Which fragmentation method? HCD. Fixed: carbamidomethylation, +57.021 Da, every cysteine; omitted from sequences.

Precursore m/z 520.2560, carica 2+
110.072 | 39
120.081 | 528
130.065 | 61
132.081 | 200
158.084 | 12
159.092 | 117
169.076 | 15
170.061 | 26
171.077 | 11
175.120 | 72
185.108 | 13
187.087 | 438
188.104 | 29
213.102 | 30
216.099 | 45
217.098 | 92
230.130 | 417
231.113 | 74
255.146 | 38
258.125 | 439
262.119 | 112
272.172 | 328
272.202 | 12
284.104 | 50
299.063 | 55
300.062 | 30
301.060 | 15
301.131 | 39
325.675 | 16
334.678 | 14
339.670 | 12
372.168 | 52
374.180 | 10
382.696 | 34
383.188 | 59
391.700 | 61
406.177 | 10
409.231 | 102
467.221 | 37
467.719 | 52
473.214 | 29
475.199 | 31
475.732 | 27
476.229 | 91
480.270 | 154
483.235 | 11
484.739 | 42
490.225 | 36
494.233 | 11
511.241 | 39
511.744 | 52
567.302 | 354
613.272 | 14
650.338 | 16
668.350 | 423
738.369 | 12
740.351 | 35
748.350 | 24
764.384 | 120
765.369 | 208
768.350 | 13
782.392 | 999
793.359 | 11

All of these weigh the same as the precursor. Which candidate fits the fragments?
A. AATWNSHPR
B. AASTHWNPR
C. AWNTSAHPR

Choose C, AWNTSAHPR.

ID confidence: 99%
Ions assigned:
mz,ion
110.072,immonium H
159.092,immonium W
175.120,y1
188.104,internal NT-CO
216.099,internal NT
230.130,a2
255.146,y2-NH3
258.125,b2
272.172,y2
301.131,internal WN
325.675,y6-H2O++
334.678,y6++
372.168,b3
382.696,y7-H2O++
383.188,y7-NH3++
391.700,y7++
409.231,y3
473.214,b4
475.732,y8-H2O++
476.229,y8-NH3++
480.270,y4
484.739,y8++
511.744,precursor-NH3++
567.302,y5
613.272,b6-H2O
650.338,y6-H2O
668.350,y6
740.351,a7
764.384,y7-H2O
765.369,y7-NH3
768.350,b7
782.392,y7